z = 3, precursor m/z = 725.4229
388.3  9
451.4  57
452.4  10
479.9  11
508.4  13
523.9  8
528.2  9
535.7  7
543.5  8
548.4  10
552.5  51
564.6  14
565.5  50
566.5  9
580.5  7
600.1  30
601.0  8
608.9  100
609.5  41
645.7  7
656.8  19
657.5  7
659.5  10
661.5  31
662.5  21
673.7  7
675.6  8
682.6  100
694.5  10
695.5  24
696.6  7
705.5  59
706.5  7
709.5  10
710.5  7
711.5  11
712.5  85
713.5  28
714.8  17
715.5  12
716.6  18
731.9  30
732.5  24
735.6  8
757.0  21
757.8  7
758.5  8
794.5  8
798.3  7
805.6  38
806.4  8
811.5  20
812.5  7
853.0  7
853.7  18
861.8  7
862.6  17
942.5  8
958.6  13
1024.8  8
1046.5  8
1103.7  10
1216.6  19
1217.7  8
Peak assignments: 451.4 = y1 +K[TMTpro]; 565.5 = y2 +N; 712.5 = y3 +F; 811.5 = y4 +V; 958.6 = y5 +F; 479.9 = y5²⁺; 735.6 = y10²⁺; 705.5 = b4; 1046.5 = b7 +PPF; 523.9 = b7²⁺; 1103.7 = b8 +G; 552.5 = b8²⁺; 1216.6 = b9 +I; 608.9 = b9²⁺; 682.6 = b10²⁺ +F; 731.9 = b11²⁺ +V; 805.6 = b12²⁺ +F; 862.6 = b13²⁺ +N; 694.5 = y3-H2O; 695.5 = y3-NH3; 794.5 = y4-NH3; 543.5 = b8-H2O²⁺; 600.1 = b9-H2O²⁺; 673.7 = b10-H2O²⁺; 853.7 = b13-H2O²⁺; 548.4 = a3 or y2-NH3; 452.4 = y1 isotope; 566.5 = y2 isotope; 696.6 = y3-NH3 isotope; 706.5 = b4 isotope; 713.5 = y3 isotope; 812.5 = y4 isotope; 1217.7 = b9 isotope
Top candidate: [TMTpro]-GITEPPFGIFVFNK[TMTpro]
How sure: 99%
Next best: n/a
Precursor mass error: +1.7 ppm; Intensity explained: 69%; Source protein: Desmoglein-2 (DSG2, Q14126); Location: 93-106; Organism: Homo sapiens; Order not fixed by the main ion series: G1-E4, P5-F7

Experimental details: The analysed material came from Homo sapiens. Trypsin digestion with RapiGest, TMTpro 16plex labelling, C18 SPE, Accucore150 column 180 min gradient, Orbitrap Fusion Lumos, MS3 TMT with real-time search. Recorded for this sample: strain: HEK293T; material: cultured cells; extract: AHA-labelled newly synthesized proteins, streptavidin enrichment. The protease here was trypsin. MS/MS on Orbitrap Fusion Lumos, fragmentation by CID. Fragment tolerance: 0.5 m/z.